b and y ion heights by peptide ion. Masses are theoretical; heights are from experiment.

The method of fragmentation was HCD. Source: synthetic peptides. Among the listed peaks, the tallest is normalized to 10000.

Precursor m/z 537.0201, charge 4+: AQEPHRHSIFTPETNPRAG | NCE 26
- 147.076 (200) y2;
- 200.103 (600) b2;
- 200.619 (800) y4++;
- 257.640 (200) y5++;
- 308.164 (500) y6++;
- 329.146 (300) b3;
- 400.230 (10000) y4;
- 421.212 (1400) y8++;
- 435.555 (600) b11+++;
- 472.228 (700) b8++;
- 514.273 (3101) y5;
- 528.770 (2300) b9++;
- 544.602 (300) b14+++;
- 601.812 (300) y11++;
- 602.305 (3201) b10++;
- 615.321 (3899) y6;
- 652.828 (8501) b11++;
- 744.363 (800) y7;
- 765.876 (4800) b13++;
- 816.400 (800) b14++;
- 841.416 (300) y8;
- 873.421 (400) b15++;
- 1304.649 (300) b11

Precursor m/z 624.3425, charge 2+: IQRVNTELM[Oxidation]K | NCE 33
- 147.113 (2666) y1;
- 242.150 (444) b2;
- 294.148 (2778) y2;
- 356.709 (555) b6++;
- 398.251 (667) b3;
- 407.232 (1888) y3;
- 421.230 (1777) b7++;
- 477.772 (555) b8++;
- 497.319 (333) b4;
- 551.290 (333) b9++;
- 611.362 (1333) b5;
- 712.410 (889) b6;
- 841.453 (10000) b7;
- 850.434 (333) y7;
- 954.537 (6221) b8;
- 1101.572 (1444) b9

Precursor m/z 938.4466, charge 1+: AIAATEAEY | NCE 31
- 182.081 (1400) y1;
- 185.128 (5298) b2;
- 256.166 (10000) b3;
- 311.124 (800) y2;
- 327.203 (3999) b4;
- 382.161 (900) y3;
- 428.250 (2200) b5;
- 557.293 (2500) b6;
- 628.330 (1500) b7;
- 757.373 (400) b8

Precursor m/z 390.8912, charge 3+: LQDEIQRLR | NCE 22
- 175.119 (100) y1;
- 242.150 (800) b2;
- 343.227 (300) y5++;
- 407.748 (1100) y6++;
- 465.262 (10000) y7++;
- 529.291 (7798) y8++

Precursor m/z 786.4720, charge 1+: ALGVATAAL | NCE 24
- 203.139 (300) y2;
- 341.218 (600) b4;
- 375.224 (500) y4;
- 412.255 (3101) b5;
- 446.261 (1500) y5;
- 513.303 (2300) b6;
- 545.329 (400) y6;
- 584.340 (8101) b7;
- 602.351 (1100) y7;
- 655.377 (10000) b8

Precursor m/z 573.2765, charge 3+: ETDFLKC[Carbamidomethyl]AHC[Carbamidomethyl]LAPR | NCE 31
- 175.119 (1000) y1;
- 231.098 (1100) b2;
- 272.172 (2100) y2;
- 308.665 (600) y5++;
- 343.209 (2900) y3;
- 346.124 (1100) b3;
- 377.195 (3000) y6++;
- 412.713 (600) y7++;
- 456.293 (4800) y4;
- 492.729 (4800) y8++;
- 551.753 (700) b9++;
- 556.776 (10000) y9++;
- 606.277 (200) b5;
- 613.318 (7100) y10++;
- 616.324 (9199) y5;
- 631.768 (400) b10++;
- 686.852 (3899) y11++;
- 744.366 (6299) y12++;
- 753.382 (2000) y6;
- 794.890 (1500) y13++;
- 824.420 (1801) y7;
- 965.440 (200) b8;
- 984.450 (2500) y8;
- 1112.545 (600) y9

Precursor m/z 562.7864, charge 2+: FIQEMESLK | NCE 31
- 147.113 (900) y1;
- 260.197 (600) y2;
- 261.160 (2000) b2;
- 347.229 (1700) y3;
- 389.218 (400) b3;
- 432.710 (400) y7++;
- 476.271 (1100) y4;
- 489.252 (500) y8++;
- 607.312 (2200) y5;
- 736.355 (3799) y6;
- 864.413 (10000) y7;
- 977.497 (1300) y8

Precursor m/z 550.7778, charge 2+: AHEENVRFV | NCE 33
- 209.103 (6802) b2;
- 265.155 (200) y2;
- 338.146 (1200) b3;
- 418.704 (500) b7++;
- 421.256 (500) y3;
- 467.188 (200) b4;
- 492.238 (200) b8++;
- 515.259 (5000) y8++;
- 520.324 (300) y4;
- 581.231 (200) b5;
- 634.367 (1300) y5;
- 763.410 (3501) y6;
- 892.452 (10000) y7;
- 1029.511 (200) y8

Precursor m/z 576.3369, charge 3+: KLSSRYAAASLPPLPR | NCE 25
- 175.119 (300) y1;
- 242.186 (200) b2;
- 272.172 (100) y2;
- 290.184 (6099) y5++;
- 346.726 (100) y6++;
- 403.730 (200) b7++;
- 439.248 (500) b8++;
- 474.767 (1100) b9++;
- 482.309 (1500) y4;
- 518.283 (2000) b10++;
- 574.825 (7300) b11++;
- 579.361 (10000) y5;
- 623.351 (700) b12++;
- 692.445 (400) y6;
- 743.412 (2800) y14++;
- 779.477 (500) y7;
- 799.954 (2300) y15++;
- 850.515 (200) y8;
- 877.489 (100) b8;
- 948.526 (200) b9;
- 1035.558 (400) b10;
- 1148.642 (1400) b11